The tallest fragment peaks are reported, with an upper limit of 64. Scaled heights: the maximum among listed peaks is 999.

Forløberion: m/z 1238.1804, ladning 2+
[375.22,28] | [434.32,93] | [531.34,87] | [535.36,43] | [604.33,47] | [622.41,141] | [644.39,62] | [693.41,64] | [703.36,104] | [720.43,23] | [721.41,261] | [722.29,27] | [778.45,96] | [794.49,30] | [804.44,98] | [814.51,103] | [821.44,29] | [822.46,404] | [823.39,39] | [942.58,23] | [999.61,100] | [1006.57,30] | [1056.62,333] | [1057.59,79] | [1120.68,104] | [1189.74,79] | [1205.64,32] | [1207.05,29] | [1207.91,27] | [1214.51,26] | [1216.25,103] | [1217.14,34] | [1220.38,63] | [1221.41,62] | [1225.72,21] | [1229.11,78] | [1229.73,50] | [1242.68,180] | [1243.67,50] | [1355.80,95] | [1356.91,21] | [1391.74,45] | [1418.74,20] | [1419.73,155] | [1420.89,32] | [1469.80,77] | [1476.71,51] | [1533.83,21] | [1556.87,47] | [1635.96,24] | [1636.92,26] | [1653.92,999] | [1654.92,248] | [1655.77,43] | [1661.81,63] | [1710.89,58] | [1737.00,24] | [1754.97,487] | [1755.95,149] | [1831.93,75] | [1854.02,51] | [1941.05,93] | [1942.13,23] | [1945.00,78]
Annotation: 375.22 -> y3 +SIR | 531.34 -> y5 +GV | 644.39 -> y6 +L | 814.51 -> y8 +GL | 942.58 -> y9 +Q | 999.61 -> y10 +G | 1056.62 -> y11 +G | 1242.68 -> y12 +W | 1355.80 -> y13 +L | 1469.80 -> y14 +N | 1556.87 -> y15 +S | 1653.92 -> y16 +P | 1754.97 -> y17 +T | 1854.02 -> y18 +V | 1941.05 -> y19 +S | 434.32 -> b1 +(tmtpro)-E | 535.36 -> b2 +T | 622.41 -> b3 +S | 721.41 -> b4 +V | 822.46 -> b5 +T | 1006.57 -> b7 +PS | 1120.68 -> b8 +N | 1419.73 -> b10 +LW | 1476.71 -> b11 +G | 1533.83 -> b12 +G | 1661.81 -> b13 +Q | 1831.93 -> b15 +GL | 1945.00 -> b16 +L | 1225.72 -> y12-NH3 | 1635.96 -> y16-H2O | 1636.92 -> y16-NH3 | 1737.00 -> y17-H2O | 604.33 -> b3-H2O | 703.36 -> b4-H2O | 804.44 -> b5-H2O | 693.41 -> a4 | 794.49 -> a5 | 1205.64 -> a9 | 1391.74 -> a10 | 1229.11 -> precursor-H2O(2+) | 722.29 -> b4 M+1 | 823.39 -> b5 M+1 | 1057.59 -> y11 M+1 | 1243.67 -> y12 M+1 | 1356.91 -> y13 M+1 | 1420.89 -> b10 M+1 | 1654.92 -> y16 M+1 | 1755.95 -> y17 M+1 | 1942.13 -> y19 M+1
Candidate sequences:
#1 (tmtpro)-ETSVTPSNLWGGQGLLGVSIR [near certain, 99%]
Molecular formula: C103[13C]7H180N28[15N]2O34
Theoretical neutral mass: 2474.3454 Da
From protein: Golgi reassembly-stacking protein 2 (GORASP2, Q9H8Y8)
Order taken from the database: G14-L15, G17-V18, S19-R21

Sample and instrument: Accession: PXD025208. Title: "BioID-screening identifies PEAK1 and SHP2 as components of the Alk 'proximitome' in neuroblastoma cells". The biological source of the sample is Homo sapiens. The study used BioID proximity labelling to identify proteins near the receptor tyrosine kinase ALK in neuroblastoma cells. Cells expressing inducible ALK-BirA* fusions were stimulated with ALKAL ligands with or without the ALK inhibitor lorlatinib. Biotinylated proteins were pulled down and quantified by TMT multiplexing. Digestion of the proteins employed trypsin. Acquisition: CID on Orbitrap Fusion Lumos. Fragment tolerance: 0.5 m/z.